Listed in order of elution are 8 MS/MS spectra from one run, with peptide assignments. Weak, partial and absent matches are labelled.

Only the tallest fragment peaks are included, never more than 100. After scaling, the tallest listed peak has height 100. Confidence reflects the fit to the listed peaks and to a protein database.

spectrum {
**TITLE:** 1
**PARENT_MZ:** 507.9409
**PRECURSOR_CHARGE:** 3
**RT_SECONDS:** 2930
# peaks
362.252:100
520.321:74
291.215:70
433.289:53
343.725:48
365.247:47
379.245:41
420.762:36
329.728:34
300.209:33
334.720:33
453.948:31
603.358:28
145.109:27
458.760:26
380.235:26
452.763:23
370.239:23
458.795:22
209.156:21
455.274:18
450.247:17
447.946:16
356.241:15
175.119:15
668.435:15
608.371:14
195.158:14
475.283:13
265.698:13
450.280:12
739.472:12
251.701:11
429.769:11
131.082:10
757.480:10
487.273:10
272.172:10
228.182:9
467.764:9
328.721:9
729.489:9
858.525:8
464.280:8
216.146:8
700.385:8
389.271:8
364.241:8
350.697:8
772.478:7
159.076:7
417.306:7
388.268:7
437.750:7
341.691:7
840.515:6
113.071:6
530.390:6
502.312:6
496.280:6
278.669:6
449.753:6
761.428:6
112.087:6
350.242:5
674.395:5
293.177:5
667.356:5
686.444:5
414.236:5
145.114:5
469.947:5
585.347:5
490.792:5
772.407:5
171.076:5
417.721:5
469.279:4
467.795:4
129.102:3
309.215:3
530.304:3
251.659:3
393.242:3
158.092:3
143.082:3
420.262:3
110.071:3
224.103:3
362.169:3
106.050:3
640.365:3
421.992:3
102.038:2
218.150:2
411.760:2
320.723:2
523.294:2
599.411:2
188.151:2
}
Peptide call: [+144.1021]-K[+144.1021]LS[+79.9663]SAM[+15.9949]SAAK[+144.1021]
Match probability: 55%
Not ruled out: [+144.1021]-K[+144.1021]LSS[+79.9663]AM[+15.9949]SAAK[+144.1021] 45%
Assignments under the best match: y_1+ (291.215), y_2+ (362.252), y_3+ (433.289), y_4+ (520.321), y_5+ (667.356), b_1+ (417.306), b_1++ (209.156), b_2+ (530.390), b_2++ (265.698), y_4-H2O+ (502.312), y_4-H2O++ (251.659), y_5-CH4SO+ (603.358), y_6-CH4SO+ (674.395), y_7-CH4SO+ (761.428), b_3-H3PO4+ (599.411), b_3-H3PO4++ (300.209), b_4-H3PO4+ (686.444), b_4-H3PO4++ (343.725), b_5-H3PO4+ (757.480), b_5-H3PO4++ (379.245), b_6-H3PO4++ (452.763), b_7-H3PO4++ (496.280), precursor-H3PO4+++ (475.283), internal-SA-CO (131.082), internal-AA (143.082), internal-SA (159.076), whole tag (145.109)

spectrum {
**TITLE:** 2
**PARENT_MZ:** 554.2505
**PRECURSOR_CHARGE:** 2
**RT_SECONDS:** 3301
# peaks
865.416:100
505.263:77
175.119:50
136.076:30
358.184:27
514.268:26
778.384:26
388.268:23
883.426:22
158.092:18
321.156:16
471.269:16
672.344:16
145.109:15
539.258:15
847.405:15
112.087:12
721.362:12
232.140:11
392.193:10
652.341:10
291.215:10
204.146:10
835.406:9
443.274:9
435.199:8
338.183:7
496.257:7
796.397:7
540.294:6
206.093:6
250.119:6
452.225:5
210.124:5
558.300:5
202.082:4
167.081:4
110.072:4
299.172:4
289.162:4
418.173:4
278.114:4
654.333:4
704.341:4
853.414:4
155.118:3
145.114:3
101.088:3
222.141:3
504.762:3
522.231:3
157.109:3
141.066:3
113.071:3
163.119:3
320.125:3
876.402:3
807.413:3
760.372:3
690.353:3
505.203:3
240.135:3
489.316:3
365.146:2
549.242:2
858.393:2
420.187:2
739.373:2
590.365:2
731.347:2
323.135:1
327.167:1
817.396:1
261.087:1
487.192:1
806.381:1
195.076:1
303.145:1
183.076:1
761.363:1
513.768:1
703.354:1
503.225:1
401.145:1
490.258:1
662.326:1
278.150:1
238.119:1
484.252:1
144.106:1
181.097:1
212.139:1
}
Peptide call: [+144.1021]-SGS[+79.9663]ISNYR
Match probability: 98%
Not ruled out: n/a
Calculated mass: 1106.4879 Da
Assignments: y_1+ (175.119), y_2+ (338.183), y_3+ (452.225), y_4+ (539.258), y_5+ (652.341), b_1+ (232.140), b_2+ (289.162), y_1-H2O+ (157.109), y_1-NH3+ (158.092), y_2-NH3+ (321.156), y_3-NH3+ (435.199), y_4-NH3+ (522.231), y_6-H3PO4+ (721.362), y_7-H3PO4+ (778.384), b_3-H3PO4+ (358.184), b_4-H3PO4+ (471.269), b_5-H3PO4+ (558.300), b_6-H3PO4+ (672.344), b_7-H3PO4+ (835.406), a_1+ (204.146), precursor-H3PO4++ (505.263), internal-SN (202.082), internal-NY-CO (250.119), internal-NY (278.114), internal-SNY (365.146), immonium R-NH3 (112.087), immonium Y (136.076), whole tag (145.109)

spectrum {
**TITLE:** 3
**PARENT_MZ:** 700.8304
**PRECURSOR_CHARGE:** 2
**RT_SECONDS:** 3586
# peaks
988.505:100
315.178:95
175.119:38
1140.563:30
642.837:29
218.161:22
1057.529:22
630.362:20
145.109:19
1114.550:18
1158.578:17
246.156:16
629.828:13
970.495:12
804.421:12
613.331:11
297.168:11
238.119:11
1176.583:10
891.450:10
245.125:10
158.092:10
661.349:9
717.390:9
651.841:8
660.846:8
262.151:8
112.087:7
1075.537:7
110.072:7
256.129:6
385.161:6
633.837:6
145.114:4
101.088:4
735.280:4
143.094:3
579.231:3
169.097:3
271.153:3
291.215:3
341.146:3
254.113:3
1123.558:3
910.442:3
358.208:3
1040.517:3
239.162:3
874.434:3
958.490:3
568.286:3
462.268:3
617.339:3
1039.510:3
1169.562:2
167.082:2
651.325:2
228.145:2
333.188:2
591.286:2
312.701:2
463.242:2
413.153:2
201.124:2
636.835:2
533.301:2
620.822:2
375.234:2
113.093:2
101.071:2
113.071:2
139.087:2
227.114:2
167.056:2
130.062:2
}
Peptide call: [+144.1021]-TS[+79.9663]PSSSPASLSR
Match probability: 98%
Not ruled out: n/a
Calculated mass: 1399.6466 Da
Assignments: y_1+ (175.119), y_2+ (262.151), y_3+ (375.234), y_4+ (462.268), y_5+ (533.301), y_6+ (630.362), y_7+ (717.390), y_8+ (804.421), y_9+ (891.450), y_10+ (988.505), b_1+ (246.156), b_2+ (413.153), y_1-NH3+ (158.092), y_2-NH3+ (245.125), y_3-NH3+ (358.208), y_6-NH3+ (613.331), y_9-NH3+ (874.434), y_10-H2O+ (970.495), y_11-H3PO4+ (1057.529), b_2-H3PO4+ (315.178), b_4-H2O+ (579.231), a_1+ (218.161), a_2+ (385.161), precursor-H3PO4++ (651.841), internal-PA (169.097), internal-SL (201.124), internal-SPA-H2O (238.119), internal-SPA (256.129), immonium R-NH3 (112.087), whole tag (145.109), immonium R-NH3 iso1 (113.093)

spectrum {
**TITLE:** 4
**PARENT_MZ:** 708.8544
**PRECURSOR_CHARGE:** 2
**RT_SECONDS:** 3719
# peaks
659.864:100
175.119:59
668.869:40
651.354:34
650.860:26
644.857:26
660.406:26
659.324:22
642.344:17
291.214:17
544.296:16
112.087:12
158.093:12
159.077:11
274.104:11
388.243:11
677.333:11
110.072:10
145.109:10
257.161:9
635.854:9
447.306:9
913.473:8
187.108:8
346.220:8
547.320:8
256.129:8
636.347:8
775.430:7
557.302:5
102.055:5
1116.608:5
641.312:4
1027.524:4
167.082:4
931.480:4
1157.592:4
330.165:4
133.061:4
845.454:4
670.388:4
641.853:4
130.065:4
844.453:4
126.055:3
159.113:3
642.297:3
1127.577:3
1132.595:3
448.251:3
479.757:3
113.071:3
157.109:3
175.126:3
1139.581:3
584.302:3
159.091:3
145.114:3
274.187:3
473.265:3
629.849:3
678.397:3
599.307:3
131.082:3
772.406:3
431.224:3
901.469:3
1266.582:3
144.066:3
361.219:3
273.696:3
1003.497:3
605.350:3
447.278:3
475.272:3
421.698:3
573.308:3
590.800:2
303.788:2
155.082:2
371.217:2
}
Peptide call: [+144.1021]-SRSS[+79.9663]DIVSSVR
Match probability: 98%
Not ruled out: n/a
Calculated mass: 1415.6892 Da
Assignments: y_1+ (175.119), y_2+ (274.187), y_3+ (361.219), y_4+ (448.251), y_5+ (547.320), y_6+ (660.406), y_7+ (775.430), b_2+ (388.243), b_3+ (475.272), y_1-H2O+ (157.109), y_1-NH3+ (158.093), y_2-NH3+ (257.161), y_4-NH3+ (431.224), y_8-H3PO4+ (844.453), y_9-H3PO4+ (931.480), b_2-NH3+ (371.217), b_4-H3PO4+ (544.296), b_5-H3PO4+ (659.324), b_5-H3PO4++ (330.165), b_6-H3PO4+ (772.406), b_8-H3PO4++ (479.757), a_3+ (447.278), precursor-H3PO4++ (659.864), internal-VS-CO (159.113), internal-VS (187.108), immonium R-NH3 (112.087), whole tag (145.109)

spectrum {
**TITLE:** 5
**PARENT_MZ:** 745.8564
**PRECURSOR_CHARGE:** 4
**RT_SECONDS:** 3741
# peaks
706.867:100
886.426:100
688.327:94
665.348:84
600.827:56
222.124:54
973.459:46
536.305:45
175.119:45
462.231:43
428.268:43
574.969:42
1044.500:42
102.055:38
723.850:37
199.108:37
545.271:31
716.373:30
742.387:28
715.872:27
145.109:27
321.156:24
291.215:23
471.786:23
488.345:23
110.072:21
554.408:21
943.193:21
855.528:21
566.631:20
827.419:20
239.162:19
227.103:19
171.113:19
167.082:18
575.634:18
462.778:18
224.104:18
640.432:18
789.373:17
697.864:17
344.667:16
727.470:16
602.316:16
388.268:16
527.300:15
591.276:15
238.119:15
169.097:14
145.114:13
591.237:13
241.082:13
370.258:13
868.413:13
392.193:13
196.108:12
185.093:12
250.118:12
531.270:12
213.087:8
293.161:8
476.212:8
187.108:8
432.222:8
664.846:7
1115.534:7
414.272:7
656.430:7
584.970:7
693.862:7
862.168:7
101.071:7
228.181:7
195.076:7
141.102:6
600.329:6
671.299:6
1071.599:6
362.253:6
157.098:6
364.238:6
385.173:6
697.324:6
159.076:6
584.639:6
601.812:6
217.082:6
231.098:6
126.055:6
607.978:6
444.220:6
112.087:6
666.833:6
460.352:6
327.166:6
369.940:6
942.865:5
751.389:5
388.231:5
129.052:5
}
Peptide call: [+144.1021]-AK[+144.1021]PAAQSEEETATSPAAS[+79.9663]PTPQSAER
Match probability: 50%
Not ruled out: [+144.1021]-AK[+144.1021]PAAQSEEETATS[+79.9663]PAASPTPQSAER 20%; [+144.1021]-AK[+144.1021]PAAQSEEETATSPAASPT[+79.9663]PQSAER 10%; something unlisted 20%
Assignments under the best match: y_1+ (175.119), y_4+ (462.231), b_2+ (488.345), b_4+ (656.430), b_5+ (727.470), b_5++ (364.238), b_6+ (855.528), b_6++ (428.268), b_7++ (471.786), b_8+ (1071.599), b_8++ (536.305), b_9++ (600.827), b_10++ (665.348), b_11++ (715.872), b_12++ (751.389), y_4-H2O+ (444.220), y_8-NH3+ (868.413), b_7-H2O++ (462.778), b_8-H2O++ (527.300), b_11-H2O++ (706.867), b_12-H2O++ (742.387), a_2+ (460.352), internal-TPQ (327.166), immonium Q (101.071), immonium E (102.055), immonium R-NH3 (112.087), whole tag (145.109), b_11++ iso1 (716.373)

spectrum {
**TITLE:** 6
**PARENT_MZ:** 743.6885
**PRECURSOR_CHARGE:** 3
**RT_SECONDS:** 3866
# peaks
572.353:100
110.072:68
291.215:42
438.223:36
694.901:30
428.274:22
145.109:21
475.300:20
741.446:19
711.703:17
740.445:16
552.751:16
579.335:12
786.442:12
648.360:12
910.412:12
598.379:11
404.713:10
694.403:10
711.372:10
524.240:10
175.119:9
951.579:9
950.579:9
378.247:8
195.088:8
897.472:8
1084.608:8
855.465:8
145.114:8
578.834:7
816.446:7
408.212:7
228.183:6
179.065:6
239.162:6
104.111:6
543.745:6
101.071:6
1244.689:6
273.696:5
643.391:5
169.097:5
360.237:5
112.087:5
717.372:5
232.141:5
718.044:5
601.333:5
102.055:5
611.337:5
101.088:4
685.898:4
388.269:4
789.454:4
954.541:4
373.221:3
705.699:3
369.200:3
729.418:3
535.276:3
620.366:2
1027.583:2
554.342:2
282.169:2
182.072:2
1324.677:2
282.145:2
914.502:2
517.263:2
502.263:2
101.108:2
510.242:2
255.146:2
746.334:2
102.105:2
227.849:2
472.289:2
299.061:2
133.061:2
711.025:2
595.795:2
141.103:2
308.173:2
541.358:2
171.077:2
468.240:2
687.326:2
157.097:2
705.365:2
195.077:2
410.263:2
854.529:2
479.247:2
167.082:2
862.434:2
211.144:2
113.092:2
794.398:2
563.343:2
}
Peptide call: [+144.1021]-HGS[+79.9663]AGTSGEHGLQGMGLHK[+144.1021]
Match probability: 80%
Not ruled out: [+144.1021]-HGSAGT[+79.9663]SGEHGLQGMGLHK[+144.1021] 10%; [+144.1021]-HGSAGTS[+79.9663]GEHGLQGMGLHK[+144.1021] 10%
Assignments under the best match: y_1+ (291.215), y_2+ (428.274), y_3+ (541.358), y_4+ (598.379), y_5+ (729.418), y_6+ (786.442), y_7+ (914.502), y_8+ (1027.583), y_9+ (1084.608), y_10++ (611.337), y_16++ (862.434), b_1+ (282.169), y_2-H2O+ (410.263), y_7-NH3+ (897.472), b_3-H3PO4+ (408.212), b_4-H3PO4+ (479.247), b_9-H3PO4+ (910.412), b_10-H3PO4++ (524.240), b_11-H3PO4++ (552.751), precursor-H3PO4+++ (711.025), internal-HGL (308.173), immonium Q (101.071), immonium E (102.055), immonium H (110.072), whole tag (145.109)

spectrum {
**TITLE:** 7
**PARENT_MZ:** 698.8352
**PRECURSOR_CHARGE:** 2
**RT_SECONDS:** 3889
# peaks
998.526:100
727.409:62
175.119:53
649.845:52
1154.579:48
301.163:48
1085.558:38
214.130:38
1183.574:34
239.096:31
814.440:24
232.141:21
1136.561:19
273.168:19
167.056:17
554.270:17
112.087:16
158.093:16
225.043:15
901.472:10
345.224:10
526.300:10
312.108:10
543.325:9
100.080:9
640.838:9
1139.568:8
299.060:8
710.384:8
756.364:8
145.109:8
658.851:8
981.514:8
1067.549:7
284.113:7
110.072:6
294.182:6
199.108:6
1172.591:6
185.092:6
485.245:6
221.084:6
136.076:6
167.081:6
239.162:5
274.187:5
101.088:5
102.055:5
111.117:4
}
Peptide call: [+144.1021]-S[+79.9663]SPSSPSPTLGR
Match probability: 99%
Not ruled out: n/a
Calculated mass: 1395.6517 Da
Assignments: y_1+ (175.119), y_2+ (232.141), y_3+ (345.224), y_5+ (543.325), y_7+ (727.409), y_8+ (814.440), y_9+ (901.472), y_10+ (998.526), y_11+ (1085.558), b_1+ (312.108), y_1-NH3+ (158.093), y_2-H2O+ (214.130), y_5-NH3+ (526.300), y_7-NH3+ (710.384), b_2-H3PO4+ (301.163), b_4-H3PO4+ (485.245), b_7-H3PO4+ (756.364), b_10-H3PO4+ (1067.549), a_1+ (284.113), precursor-H3PO4++ (649.845), internal-SP-H2O (167.081), internal-SP (185.092), internal-PT (199.108), immonium R-NH3 (112.087), whole tag (145.109)

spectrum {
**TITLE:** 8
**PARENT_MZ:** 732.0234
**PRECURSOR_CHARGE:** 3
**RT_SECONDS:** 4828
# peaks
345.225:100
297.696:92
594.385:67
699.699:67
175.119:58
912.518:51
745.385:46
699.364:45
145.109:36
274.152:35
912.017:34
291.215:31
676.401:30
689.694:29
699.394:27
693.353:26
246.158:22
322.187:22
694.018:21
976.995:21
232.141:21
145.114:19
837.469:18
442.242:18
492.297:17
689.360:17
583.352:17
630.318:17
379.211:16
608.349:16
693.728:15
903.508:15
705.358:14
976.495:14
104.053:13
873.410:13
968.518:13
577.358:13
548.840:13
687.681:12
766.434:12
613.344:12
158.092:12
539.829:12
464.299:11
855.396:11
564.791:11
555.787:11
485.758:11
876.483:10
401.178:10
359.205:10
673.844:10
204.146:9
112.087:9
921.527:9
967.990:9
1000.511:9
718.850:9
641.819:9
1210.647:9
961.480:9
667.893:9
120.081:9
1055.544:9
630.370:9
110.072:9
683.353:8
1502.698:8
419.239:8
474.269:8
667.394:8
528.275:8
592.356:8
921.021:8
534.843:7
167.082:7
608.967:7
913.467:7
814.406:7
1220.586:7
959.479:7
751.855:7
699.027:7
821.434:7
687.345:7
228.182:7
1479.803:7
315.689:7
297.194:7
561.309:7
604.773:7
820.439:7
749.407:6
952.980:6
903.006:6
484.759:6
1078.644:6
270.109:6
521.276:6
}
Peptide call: [+144.1021]-SLERPSS[+79.9663]SASMAGDFRK[+144.1021]
Match probability: 85%
Not ruled out: [+144.1021]-SLERPS[+79.9663]SSASMAGDFRK[+144.1021] 10%
Calculated mass: 2193.0493 Da
Assignments under the best match: y_1+ (291.215), y_3+ (594.385), y_3++ (297.696), y_5+ (766.434), y_6+ (837.469), y_6++ (419.239), y_7+ (968.518), y_7++ (484.759), y_8+ (1055.544), y_8++ (528.275), b_1+ (232.141), b_2+ (345.225), b_3+ (474.269), b_4+ (630.370), b_4++ (315.689), y_3-NH3+ (577.358), y_5-NH3+ (749.407), y_6-NH3+ (820.439), y_11-H3PO4++ (641.819), b_4-NH3+ (613.344), b_7-H3PO4++ (442.242), b_8-H3PO4++ (485.758), b_9-H3PO4++ (521.276), b_10-H3PO4++ (564.791), b_10-H2O++ (604.773), b_11-H3PO4++ (630.318), b_14-H3PO4+ (1502.698), b_14-H3PO4++ (751.855), a_1+ (204.146), precursor-H3PO4+++ (699.364), immonium M (104.053), immonium R-NH3 (112.087), immonium F (120.081), whole tag (145.109), precursor-H3PO4+++ iso1 (699.699)

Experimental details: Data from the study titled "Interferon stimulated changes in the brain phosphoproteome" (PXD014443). Organism: Mus musculus. Recorded for this sample: material: primary astrocytes; extract: singly phosphorylated peptides; fraction: 2. The digest was prepared with trypsin. The experiment used Q Exactive as its mass spectrometer.